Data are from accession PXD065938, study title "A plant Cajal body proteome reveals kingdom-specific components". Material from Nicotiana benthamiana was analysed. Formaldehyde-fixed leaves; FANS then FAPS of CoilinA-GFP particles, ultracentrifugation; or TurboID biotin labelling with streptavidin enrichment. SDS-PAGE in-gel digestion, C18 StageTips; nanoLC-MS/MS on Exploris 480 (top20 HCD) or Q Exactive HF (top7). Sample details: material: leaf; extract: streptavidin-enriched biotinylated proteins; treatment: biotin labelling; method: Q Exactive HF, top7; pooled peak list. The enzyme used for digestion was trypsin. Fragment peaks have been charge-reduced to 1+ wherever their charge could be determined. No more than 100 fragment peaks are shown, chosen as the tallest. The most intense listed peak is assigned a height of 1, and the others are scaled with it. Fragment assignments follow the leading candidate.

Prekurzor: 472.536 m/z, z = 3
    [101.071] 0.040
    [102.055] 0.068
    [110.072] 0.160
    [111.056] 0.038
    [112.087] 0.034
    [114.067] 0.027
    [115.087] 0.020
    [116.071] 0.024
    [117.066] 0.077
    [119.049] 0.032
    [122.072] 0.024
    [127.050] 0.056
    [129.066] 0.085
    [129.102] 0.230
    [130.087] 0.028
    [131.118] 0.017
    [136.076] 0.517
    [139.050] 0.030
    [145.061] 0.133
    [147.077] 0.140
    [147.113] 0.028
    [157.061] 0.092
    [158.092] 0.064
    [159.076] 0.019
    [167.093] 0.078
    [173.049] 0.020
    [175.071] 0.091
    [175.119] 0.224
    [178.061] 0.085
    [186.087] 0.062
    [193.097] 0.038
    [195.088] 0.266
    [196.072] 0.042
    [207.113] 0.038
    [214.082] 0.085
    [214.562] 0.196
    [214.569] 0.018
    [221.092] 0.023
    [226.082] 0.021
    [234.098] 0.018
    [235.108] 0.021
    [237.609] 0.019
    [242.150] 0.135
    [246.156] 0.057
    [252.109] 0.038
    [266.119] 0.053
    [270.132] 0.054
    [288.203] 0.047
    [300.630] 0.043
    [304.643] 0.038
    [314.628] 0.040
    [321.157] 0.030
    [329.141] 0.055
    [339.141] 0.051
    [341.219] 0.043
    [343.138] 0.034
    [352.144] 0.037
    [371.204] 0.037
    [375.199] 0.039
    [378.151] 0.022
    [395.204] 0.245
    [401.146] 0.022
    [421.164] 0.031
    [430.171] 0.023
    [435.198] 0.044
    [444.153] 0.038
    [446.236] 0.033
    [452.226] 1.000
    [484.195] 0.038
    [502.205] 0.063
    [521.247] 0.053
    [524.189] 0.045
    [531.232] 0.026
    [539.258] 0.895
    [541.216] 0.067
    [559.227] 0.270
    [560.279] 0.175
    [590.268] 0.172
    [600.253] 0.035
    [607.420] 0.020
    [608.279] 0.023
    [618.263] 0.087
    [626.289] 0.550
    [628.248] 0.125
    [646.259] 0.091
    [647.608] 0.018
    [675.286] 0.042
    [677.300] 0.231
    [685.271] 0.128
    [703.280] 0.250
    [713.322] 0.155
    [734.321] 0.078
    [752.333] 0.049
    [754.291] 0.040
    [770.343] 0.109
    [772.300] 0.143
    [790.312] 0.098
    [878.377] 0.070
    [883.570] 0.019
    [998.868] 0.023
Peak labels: 452.23 -> y4+, 539.26 -> y5+, 626.29 -> y6+, 136.08 -> Imm-Y, 559.23 -> b6+, 195.09 -> b2+, 703.28 -> b8+, 395.20 -> y3+, 175.12 -> y1+, 110.07 -> Imm-H, 713.32 -> y7+, 772.30 -> b9-H2O+, 147.08 -> SS-CO internal, 145.06 -> GS internal, 685.27 -> b8-H2O+, 628.25 -> b7-H2O+, 770.34 -> y8+, 790.31 -> b9+, 157.06 -> SS-H2O internal, 646.26 -> b7+, 175.07 -> SS internal, 618.26 -> a7+, 167.09 -> a2+, 117.07 -> GS-CO internal, 541.22 -> b6-H2O+, 158.09 -> y1-NH3+, 502.21 -> b5+, 127.05 -> GS-H2O internal, 270.13 -> y5++, 521.25 -> y5-H2O+, 339.14 -> b4+, 752.33 -> y8-H2O+, 435.20 -> y4-NH3+, 675.29 -> a8+, 314.63 -> b7-H2O++, 252.11 -> b3+, 304.64 -> y6-H2O++, 484.20 -> b5-H2O+, 193.10 -> YG-CO internal, 352.14 -> b8++, 343.14 -> b8-H2O++, 112.09 -> Imm-R-NH3, 321.16 -> y2-NH3+, 531.23 -> a6+, 221.09 -> YG internal, 430.17 -> b10-H2O++, 608.28 -> y6-H2O+, 234.10 -> b3-H2O+
Best match: GHGSYGSGSSSGGYR [0.99]
Modified residues: none
Calculated monoisotopic mass: 1414.5862 Da
Matched intensity: 70%
Cleavages seen: 12 of 14
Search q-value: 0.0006
Protein: Keratin, type II cytoskeletal 1 (KRT1, P04264)
Position in protein: 574-588
Observed mass: 1414.586 Da
Residues the ladder does not order: G1-H2, G13-Y14